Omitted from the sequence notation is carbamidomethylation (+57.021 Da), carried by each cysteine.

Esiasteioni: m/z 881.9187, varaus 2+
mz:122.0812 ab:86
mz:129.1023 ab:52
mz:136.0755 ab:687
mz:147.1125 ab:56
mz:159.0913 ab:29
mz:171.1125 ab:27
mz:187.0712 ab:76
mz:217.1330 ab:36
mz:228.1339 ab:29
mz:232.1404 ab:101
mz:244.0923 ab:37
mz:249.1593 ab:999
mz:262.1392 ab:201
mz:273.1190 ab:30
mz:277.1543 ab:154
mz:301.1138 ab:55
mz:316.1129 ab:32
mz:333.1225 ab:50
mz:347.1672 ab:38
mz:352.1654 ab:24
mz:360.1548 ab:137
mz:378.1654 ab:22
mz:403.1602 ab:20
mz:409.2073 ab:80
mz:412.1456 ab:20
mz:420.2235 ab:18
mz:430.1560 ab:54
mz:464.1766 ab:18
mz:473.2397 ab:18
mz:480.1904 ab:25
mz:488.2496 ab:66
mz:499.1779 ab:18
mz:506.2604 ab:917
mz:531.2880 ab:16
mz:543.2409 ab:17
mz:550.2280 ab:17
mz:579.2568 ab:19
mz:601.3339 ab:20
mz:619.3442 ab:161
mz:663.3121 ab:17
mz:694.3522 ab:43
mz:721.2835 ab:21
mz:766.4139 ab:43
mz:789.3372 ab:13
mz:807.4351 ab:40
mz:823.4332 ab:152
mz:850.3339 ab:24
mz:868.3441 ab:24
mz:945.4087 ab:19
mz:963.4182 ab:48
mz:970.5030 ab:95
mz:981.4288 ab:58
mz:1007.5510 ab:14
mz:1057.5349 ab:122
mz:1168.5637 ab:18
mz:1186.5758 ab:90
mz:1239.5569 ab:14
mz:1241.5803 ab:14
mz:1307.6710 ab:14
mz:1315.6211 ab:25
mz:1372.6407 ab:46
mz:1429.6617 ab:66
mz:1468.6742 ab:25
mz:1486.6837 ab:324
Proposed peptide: YIGGGEESFGFLPFDK
Confidence: 0.99
Mods: none | Molecular formula: C84H115N17O25 | Precursor mass error: -1.2 ppm | Explained intensity: 83% | Bond coverage: 14 of 15
Peak annotations: 147.1125 is y1, 262.1392 is y2, 409.2073 is y3, 506.2604 is y4, 619.3442 is y5, 766.4139 is y6, 823.4332 is y7, 970.5030 is y8, 1057.5349 is y9, 1186.5758 is y10, 1315.6211 is y11, 1372.6407 is y12, 1429.6617 is y13, 1486.6837 is y14, 277.1543 is b2, 129.1023 is y1-H2O, 488.2496 is y4-H2O, 601.3339 is y5-H2O, 1168.5637 is y10-H2O, 1468.6742 is y14-H2O, 1239.5569 is b12-H2O, 249.1593 is a2, 171.1125 is IG internal, 187.0712 is GE internal, 228.1339 is IGG internal, 244.0923 is GGE internal, 301.1138 is GGGE internal, 316.1129 is GEE internal, 352.1654 is FGF internal, 360.1548 is PFD internal, 473.2397 is LPFD internal, 136.0755 is imm(Y)

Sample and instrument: Enzyme: trypsin. The instrument in this experiment was Q Exactive HF.